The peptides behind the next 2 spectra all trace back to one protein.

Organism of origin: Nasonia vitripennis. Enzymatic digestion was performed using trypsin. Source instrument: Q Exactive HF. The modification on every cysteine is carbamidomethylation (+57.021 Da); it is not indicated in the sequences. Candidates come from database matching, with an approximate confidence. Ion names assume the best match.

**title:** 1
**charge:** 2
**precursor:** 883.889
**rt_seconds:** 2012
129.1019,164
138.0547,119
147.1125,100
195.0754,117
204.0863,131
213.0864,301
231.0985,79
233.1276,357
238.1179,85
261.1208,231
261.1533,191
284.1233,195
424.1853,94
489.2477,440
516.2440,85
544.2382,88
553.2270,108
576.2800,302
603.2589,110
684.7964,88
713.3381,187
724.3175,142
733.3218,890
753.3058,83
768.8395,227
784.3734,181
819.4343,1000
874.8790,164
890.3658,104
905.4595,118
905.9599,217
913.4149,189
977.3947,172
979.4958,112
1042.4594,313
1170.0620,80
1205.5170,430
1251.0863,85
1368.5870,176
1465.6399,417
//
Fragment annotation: 129.1019 = y1-18, 147.1125 = y1, 213.0864 = b2-18, 231.0985 = b2, 233.1276 = int. PY-28, 261.1208 = int. PY, 261.1533 = y2, 284.1233 = b3-18, 424.1853 = int. PYY, 489.2477 = y4, 544.2382 = b5-18, 553.2270 = int. PYYE, 576.2800 = y5, 603.2589 = y10(2+), 684.7964 = y11(2+), 713.3381 = y6, 724.3175 = y12-18(2+), 733.3218 = y12(2+), 753.3058 = int. PYYEEA, 768.8395 = y13(2+), 784.3734 = y7, 874.8790 = prec-18(2+), 913.4149 = y8, 1042.4594 = y9, 1205.5170 = y10, 1368.5870 = y11, 1465.6399 = y12
Candidate: ETAPYYEEAHSPMNK
Probability: 99%

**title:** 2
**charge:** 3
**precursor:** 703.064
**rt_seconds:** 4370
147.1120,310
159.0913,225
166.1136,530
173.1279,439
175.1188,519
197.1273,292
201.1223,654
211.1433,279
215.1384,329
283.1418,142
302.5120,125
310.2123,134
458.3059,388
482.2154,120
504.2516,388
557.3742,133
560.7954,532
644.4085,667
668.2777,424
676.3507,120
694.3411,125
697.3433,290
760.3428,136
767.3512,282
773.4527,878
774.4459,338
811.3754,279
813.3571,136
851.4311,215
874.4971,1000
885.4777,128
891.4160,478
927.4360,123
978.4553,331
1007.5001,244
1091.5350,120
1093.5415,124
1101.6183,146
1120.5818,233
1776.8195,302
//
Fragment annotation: 175.1188 = y1, 211.1433 = b2, 310.2123 = b3, 458.3059 = y4, 557.3742 = y5, 560.7954 = b10(2+), 644.4085 = y6, 773.4527 = y7, 874.4971 = y8, 1101.6183 = y10, 1120.5818 = b10
Candidate: LPVIQHNGFNLTESVAIVR
Probability: 90%

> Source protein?
glutathione transferase (100118227, A0A7M6UDL9).

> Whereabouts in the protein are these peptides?
LPVIQHNGFNLTESVAIVR (54-72), ETAPYYEEAHSPMNK (202-216).

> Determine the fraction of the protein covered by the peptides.
15% (34 of 227 residues).